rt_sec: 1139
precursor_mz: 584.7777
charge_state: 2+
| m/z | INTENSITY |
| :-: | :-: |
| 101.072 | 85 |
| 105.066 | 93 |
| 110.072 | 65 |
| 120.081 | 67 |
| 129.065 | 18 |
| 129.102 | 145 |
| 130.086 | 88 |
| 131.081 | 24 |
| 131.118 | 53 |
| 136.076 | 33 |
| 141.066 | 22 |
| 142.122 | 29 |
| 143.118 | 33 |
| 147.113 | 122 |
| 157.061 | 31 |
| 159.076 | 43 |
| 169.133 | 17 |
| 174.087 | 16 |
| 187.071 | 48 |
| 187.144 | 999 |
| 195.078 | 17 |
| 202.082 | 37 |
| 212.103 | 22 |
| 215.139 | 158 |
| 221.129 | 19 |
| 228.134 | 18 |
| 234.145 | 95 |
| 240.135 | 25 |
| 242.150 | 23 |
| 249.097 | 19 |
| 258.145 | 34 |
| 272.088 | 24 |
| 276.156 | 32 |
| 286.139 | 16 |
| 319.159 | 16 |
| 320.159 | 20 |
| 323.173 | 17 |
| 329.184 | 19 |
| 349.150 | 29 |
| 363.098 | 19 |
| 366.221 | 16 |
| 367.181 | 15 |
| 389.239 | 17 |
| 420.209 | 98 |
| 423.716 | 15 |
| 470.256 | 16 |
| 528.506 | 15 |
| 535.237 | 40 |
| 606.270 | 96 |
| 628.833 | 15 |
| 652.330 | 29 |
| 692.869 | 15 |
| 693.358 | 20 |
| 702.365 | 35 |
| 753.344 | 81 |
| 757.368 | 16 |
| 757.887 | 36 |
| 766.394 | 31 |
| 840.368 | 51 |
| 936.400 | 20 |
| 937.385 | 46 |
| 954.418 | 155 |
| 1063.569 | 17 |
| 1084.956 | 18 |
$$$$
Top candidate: TINSFADGESK - confident
Calculated mass: 1167.5408 Da | Matched intensity: 69% | Precursor neutral mass: 1167.541 Da | Peptide ends: one end was not made by the enzyme
Peaks accounted for: 120.08 F immonium; 129.10 y1-H2O; 130.09 y1-NH3; 147.11 y1; 159.08 int AD-CO; 174.09 int NS-CO; 187.07 int AD; 187.14 a2; 202.08 int NS; 215.14 b2; 228.13 int IN; 234.15 y2; 329.18 b3; 349.15 int NSF; 420.21 y4; 535.24 y5; 606.27 y6; 753.34 y7; 840.37 y8; 936.40 y9-H2O; 937.39 y9-NH3; 954.42 y9

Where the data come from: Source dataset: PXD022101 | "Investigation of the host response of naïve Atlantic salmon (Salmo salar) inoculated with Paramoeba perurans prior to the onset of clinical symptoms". The origin of the sample is Salmo salar. Enzyme: trypsin. Recorded with HCD fragmentation (instrument: Q Exactive).